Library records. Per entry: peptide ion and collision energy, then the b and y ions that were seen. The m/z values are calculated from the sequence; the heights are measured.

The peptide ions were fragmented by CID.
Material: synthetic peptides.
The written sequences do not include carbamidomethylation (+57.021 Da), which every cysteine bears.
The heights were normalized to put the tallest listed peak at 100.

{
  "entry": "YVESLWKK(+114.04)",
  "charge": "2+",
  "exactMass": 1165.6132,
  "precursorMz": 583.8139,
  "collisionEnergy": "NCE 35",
  "peaks": [[261.1557, 13, "y(1)"], [263.1390, 12, "b(2)"], [388.2267, 1, "y(5)^2"], [389.2507, 13, "y(2)"], [392.1816, 9, "b(3)"], [452.7480, 5, "y(6)^2"], [453.7396, 7, "b(7)^2"], [479.2137, 2, "b(4)"], [502.2822, 6, "y(7)^2"], [575.3300, 100, "y(3)"], [592.2977, 4, "b(5)"], [688.4141, 10, "y(4)"], [775.4461, 17, "y(5)"], [778.3770, 6, "b(6)"], [904.4887, 26, "y(6)"], [906.4720, 8, "b(7)"], [1003.5571, 2, "y(7)"]]
}

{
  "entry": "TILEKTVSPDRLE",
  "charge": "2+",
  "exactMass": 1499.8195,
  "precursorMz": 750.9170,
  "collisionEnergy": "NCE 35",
  "peaks": [[215.1390, 2, "b(2)"], [328.2231, 6, "b(3)"], [343.7078, 2, "b(6)^2"], [417.2456, 23, "y(3)"], [436.7580, 1, "b(8)^2"], [457.2657, 14, "b(4)"], [458.7404, 4, "y(8)^2"], [522.7878, 19, "y(9)^2"], [532.2725, 4, "y(4)"], [585.3607, 9, "b(5)"], [587.3091, 6, "y(10)^2"], [620.8484, 9, "b(11)^2"], [629.3253, 52, "y(5)"], [643.8512, 45, "y(11)^2"], [677.3904, 13, "b(12)^2"], [686.4083, 30, "b(6)"], [700.3932, 6, "y(12)^2"], [716.3574, 76, "y(6)"], [785.4767, 13, "b(7)"], [815.4258, 45, "y(7)"], [872.5088, 17, "b(8)"], [916.4734, 100, "y(8)"], [969.5615, 1, "b(9)"], [1044.5684, 32, "y(9)"], [1084.5885, 14, "b(10)"], [1173.6110, 13, "y(10)"], [1240.6896, 1, "b(11)"], [1286.6951, 8, "y(11)"]]
}

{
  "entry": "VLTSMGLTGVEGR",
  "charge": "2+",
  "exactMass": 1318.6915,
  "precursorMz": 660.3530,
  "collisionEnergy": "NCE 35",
  "peaks": [[213.1598, 7, "b(2)"], [232.1404, 9, "y(2)"], [314.2074, 8, "b(3)"], [361.1830, 28, "y(3)"], [401.2395, 6, "b(4)"], [460.2514, 15, "y(4)"], [503.7529, 5, "y(10)^2"], [517.2729, 71, "y(5)"], [532.2800, 30, "b(5)"], [554.2768, 36, "y(11)^2"], [589.3014, 9, "b(6)"], [610.8188, 9, "y(12)^2"], [618.3206, 68, "y(6)"], [702.3855, 17, "b(7)"], [731.4046, 17, "y(7)"], [788.4261, 100, "y(8)"], [803.4332, 21, "b(8)"], [860.4546, 7, "b(9)"], [919.4666, 20, "y(9)"], [959.5230, 18, "b(10)"], [1006.4986, 17, "y(10)"], [1088.5657, 8, "b(11)"], [1107.5463, 32, "y(11)"], [1145.5870, 2, "b(12)"]]
}

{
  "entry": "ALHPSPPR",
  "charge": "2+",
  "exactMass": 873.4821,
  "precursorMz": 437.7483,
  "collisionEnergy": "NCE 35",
  "peaks": [[277.1583, 4, "y(5)^2"], [322.1874, 58, "b(3)"], [345.6877, 60, "y(6)^2"], [369.2245, 3, "y(3)"], [456.2565, 3, "y(4)"], [506.2722, 1, "b(5)"], [553.3093, 100, "y(5)"], [690.3682, 2, "y(6)"]]
}

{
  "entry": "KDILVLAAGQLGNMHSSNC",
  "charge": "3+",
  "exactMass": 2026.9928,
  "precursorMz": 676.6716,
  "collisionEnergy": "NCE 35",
  "peaks": [[244.1292, 1, "b(2)"], [285.1865, 1, "b(5)^2"], [293.0914, 6, "y(2)"], [302.6108, 1, "y(5)^2"], [341.7285, 3, "b(6)^2"], [357.2133, 3, "b(3)"], [368.1311, 4, "y(6)^2"], [377.2471, 4, "b(7)^2"], [412.7657, 4, "b(8)^2"], [425.1525, 3, "y(7)^2"], [441.2764, 9, "b(9)^2"], [453.6633, 7, "y(8)^2"], [467.1555, 5, "y(4)"], [470.2973, 7, "b(4)"], [505.3057, 13, "b(10)^2"], [510.2053, 8, "y(9)^2"], [561.8477, 28, "b(11)^2"], [569.3657, 25, "b(5)"], [574.2346, 6, "y(10)^2"], [590.3585, 21, "b(12)^2"], [602.7453, 27, "y(11)^2"], [604.2144, 16, "y(5)"], [638.2639, 21, "y(12)^2"], [647.3799, 12, "b(13)^2"], [682.4498, 9, "b(6)"], [712.9001, 20, "b(14)^2"], [730.3245, 12, "y(14)^2"], [735.2549, 7, "y(6)"], [753.4869, 24, "b(7)"], [779.8587, 5, "y(15)^2"], [781.4296, 18, "b(15)^2"], [824.5240, 17, "b(8)"], [836.4007, 7, "y(16)^2"], [849.2978, 21, "y(7)"], [868.4616, 53, "b(17)^2"], [881.5455, 5, "b(9)"], [892.9427, 4, "y(17)^2"], [906.3193, 47, "y(8)"], [925.4831, 100, "b(18)^2"], [950.4562, 4, "y(18)^2"], [1009.6041, 16, "b(10)"], [1019.4033, 8, "y(9)"], [1122.6881, 5, "b(11)"], [1179.7096, 2, "b(12)"], [1204.4834, 2, "y(11)"]]
}

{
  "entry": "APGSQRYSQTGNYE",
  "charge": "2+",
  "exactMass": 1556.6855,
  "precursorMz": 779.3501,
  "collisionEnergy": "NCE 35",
  "peaks": [[311.1237, 18, "y(2)"], [313.1506, 1, "b(4)"], [425.1667, 4, "y(3)"], [441.2092, 2, "b(5)"], [482.1881, 7, "y(4)"], [488.2358, 2, "b(9)^2"], [538.7596, 4, "b(10)^2"], [567.2703, 5, "b(11)^2"], [583.2358, 27, "y(5)"], [597.3104, 17, "b(6)"], [623.2784, 3, "y(10)^2"], [624.2918, 86, "b(12)^2"], [695.3051, 8, "y(12)^2"], [705.8235, 100, "b(13)^2"], [711.2944, 12, "y(6)"], [743.8315, 67, "y(13)^2"], [760.3737, 30, "b(7)"], [798.3264, 7, "y(7)"], [847.4057, 29, "b(8)"], [961.3898, 9, "y(8)"], [975.4643, 69, "b(9)"], [1076.5120, 44, "b(10)"], [1117.4908, 10, "y(9)"], [1133.5334, 19, "b(11)"], [1245.5494, 5, "y(10)"], [1247.5763, 22, "b(12)"], [1332.5815, 3, "y(11)"], [1389.6029, 9, "y(12)"]]
}

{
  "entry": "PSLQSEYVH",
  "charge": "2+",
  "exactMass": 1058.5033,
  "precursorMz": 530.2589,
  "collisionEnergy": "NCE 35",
  "peaks": [[156.0768, 21, "y(1)"], [185.0921, 22, "b(2)"], [255.1452, 8, "y(2)"], [274.1292, 5, "y(4)^2"], [298.1761, 14, "b(3)"], [381.6745, 8, "y(6)^2"], [418.2085, 30, "y(3)"], [426.2347, 54, "b(4)"], [438.2165, 14, "y(7)^2"], [481.7325, 6, "y(8)^2"], [513.2667, 28, "b(5)"], [547.2511, 16, "y(4)"], [634.2831, 100, "y(5)"], [642.3093, 14, "b(6)"], [762.3417, 49, "y(6)"], [805.3727, 20, "b(7)"], [875.4258, 80, "y(7)"], [904.4411, 53, "b(8)"], [962.4578, 45, "y(8)"]]
}

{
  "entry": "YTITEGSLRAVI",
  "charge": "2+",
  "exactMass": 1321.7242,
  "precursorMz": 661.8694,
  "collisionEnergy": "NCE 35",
  "peaks": [[231.1703, 4, "y(2)"], [265.1183, 4, "b(2)"], [302.2074, 2, "y(3)"], [458.3085, 13, "y(4)"], [479.2500, 4, "b(4)"], [511.2693, 15, "b(9)^2"], [529.8138, 7, "y(10)^2"], [546.7878, 95, "b(10)^2"], [571.3926, 9, "y(5)"], [580.3377, 4, "y(11)^2"], [596.3220, 100, "b(11)^2"], [608.2926, 12, "b(5)"], [715.4461, 32, "y(7)"], [752.3461, 4, "b(7)"], [844.4887, 14, "y(8)"], [865.4302, 3, "b(8)"], [945.5364, 20, "y(9)"], [1021.5313, 21, "b(9)"], [1058.6205, 8, "y(10)"], [1092.5684, 46, "b(10)"], [1191.6368, 8, "b(11)"]]
}

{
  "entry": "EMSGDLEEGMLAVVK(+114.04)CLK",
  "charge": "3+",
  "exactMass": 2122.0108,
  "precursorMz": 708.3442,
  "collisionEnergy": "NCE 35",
  "peaks": [[260.1969, 15, "y(2)"], [261.0904, 4, "b(2)"], [331.6863, 3, "y(4)^2"], [420.2275, 6, "y(3)"], [430.7548, 7, "y(6)^2"], [466.2733, 6, "y(7)^2"], [522.8154, 6, "y(8)^2"], [588.3356, 4, "y(9)^2"], [616.8463, 28, "y(10)^2"], [633.2549, 3, "b(6)"], [662.3654, 9, "y(4)"], [745.8889, 39, "y(12)^2"], [761.4338, 9, "y(5)"], [762.2974, 4, "b(7)"], [802.4310, 37, "y(13)^2"], [852.4026, 3, "b(15)^2"], [860.5023, 70, "y(6)"], [888.4551, 15, "y(15)^2"], [891.3400, 1, "b(8)"], [931.5394, 31, "y(7)"], [932.4179, 100, "b(16)^2"], [948.3615, 1, "b(9)"], [997.4914, 1, "y(17)^2"], [1044.6234, 1, "y(8)"], [1175.6639, 1, "y(9)"]]
}

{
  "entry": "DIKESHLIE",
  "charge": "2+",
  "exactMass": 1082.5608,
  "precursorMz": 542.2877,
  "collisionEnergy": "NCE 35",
  "peaks": [[229.1183, 19, "b(2)"], [261.1445, 32, "y(2)"], [355.6770, 13, "b(6)^2"], [357.2133, 3, "b(3)"], [364.1847, 3, "y(6)^2"], [374.2286, 5, "y(3)"], [412.2191, 73, "b(7)^2"], [428.2322, 36, "y(7)^2"], [468.7611, 96, "b(8)^2"], [484.7742, 100, "y(8)^2"], [486.2558, 28, "b(4)"], [511.2875, 9, "y(4)"], [573.2878, 3, "b(5)"], [598.3195, 5, "y(5)"], [710.3468, 20, "b(6)"], [727.3621, 21, "y(6)"], [823.4308, 53, "b(7)"], [855.4570, 20, "y(7)"], [936.5149, 11, "b(8)"], [968.5411, 1, "y(8)"]]
}

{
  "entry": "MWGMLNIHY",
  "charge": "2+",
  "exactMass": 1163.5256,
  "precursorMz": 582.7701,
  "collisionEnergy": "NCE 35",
  "peaks": [[182.0812, 2, "y(1)"], [318.1271, 35, "b(2)"], [319.1401, 8, "y(2)"], [375.1485, 12, "b(3)"], [432.2242, 3, "y(3)"], [492.2331, 13, "b(8)^2"], [506.1890, 5, "b(4)"], [517.2498, 20, "y(8)^2"], [546.2671, 17, "y(4)"], [619.2731, 5, "b(5)"], [659.3511, 23, "y(5)"], [790.3916, 7, "y(6)"], [846.4001, 2, "b(7)"], [847.4131, 100, "y(7)"], [983.4590, 3, "b(8)"], [1033.4924, 9, "y(8)"]]
}

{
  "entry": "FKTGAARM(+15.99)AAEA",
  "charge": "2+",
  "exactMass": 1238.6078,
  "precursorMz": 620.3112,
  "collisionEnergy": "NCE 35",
  "peaks": [[276.1707, 23, "b(2)"], [332.6578, 1, "y(6)^2"], [377.2183, 8, "b(3)"], [434.2398, 1, "b(4)"], [475.7475, 6, "b(9)^2"], [505.2769, 3, "b(5)"], [508.2072, 1, "y(5)"], [511.2660, 36, "b(10)^2"], [546.7770, 6, "y(11)^2"], [576.3140, 100, "b(6)"], [664.3083, 5, "y(6)"], [732.4152, 2, "b(7)"], [735.3454, 9, "y(7)"], [806.3825, 5, "y(8)"], [863.4040, 24, "y(9)"], [879.4506, 2, "b(8)"], [950.4877, 6, "b(9)"], [964.4517, 62, "y(10)"], [1021.5248, 8, "b(10)"]]
}